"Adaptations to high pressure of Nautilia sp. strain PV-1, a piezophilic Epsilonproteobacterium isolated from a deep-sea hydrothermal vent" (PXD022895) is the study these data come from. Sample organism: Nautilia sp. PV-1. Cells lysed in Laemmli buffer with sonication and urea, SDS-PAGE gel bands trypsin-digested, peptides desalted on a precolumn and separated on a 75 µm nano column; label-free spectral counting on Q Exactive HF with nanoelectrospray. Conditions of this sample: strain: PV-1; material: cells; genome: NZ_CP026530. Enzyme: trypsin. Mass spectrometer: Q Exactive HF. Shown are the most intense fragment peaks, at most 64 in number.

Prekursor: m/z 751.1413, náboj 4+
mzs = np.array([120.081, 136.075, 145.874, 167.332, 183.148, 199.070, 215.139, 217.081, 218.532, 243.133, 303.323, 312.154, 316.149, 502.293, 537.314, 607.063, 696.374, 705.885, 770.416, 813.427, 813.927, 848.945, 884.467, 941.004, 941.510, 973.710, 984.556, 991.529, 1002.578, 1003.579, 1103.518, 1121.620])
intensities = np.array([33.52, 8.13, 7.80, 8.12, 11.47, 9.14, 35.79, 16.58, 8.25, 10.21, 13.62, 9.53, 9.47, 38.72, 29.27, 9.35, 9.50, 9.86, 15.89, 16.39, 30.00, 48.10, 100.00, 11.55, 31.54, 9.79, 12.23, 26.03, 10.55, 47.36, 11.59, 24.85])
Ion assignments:
884.467 → y17++
848.945 → y16++
215.139 → a2
120.081 → F immonium
813.927 → y15++ M+1
537.314 → y5
991.529 → y19++
1121.620 → y10
217.081 → int. SE
813.427 → y15++
984.556 → y9
1103.518 → b10-H2O
941.004 → y18++
243.133 → b2
312.154 → b3-H2O
696.374 → y13++
316.149 → int. SEV
199.070 → int. SE-H2O
136.075 → Y immonium
Best hit: ELSEVSDLFTIAASFGNVHGVYKPGHVK, probability 0.90
Modifications: none | Theoretical neutral mass: 3000.5345 Da | Precursor mass error: +0.5 ppm | Source protein: Fructose-bisphosphate aldolase (fbaA, B9L8T6) | Residues: 206-233 | Precursor neutral mass: 3000.536 Da | Order taken from the database: E1-L2, S3-F9, S14-F15, G16-V18, G20-K23, P24-K28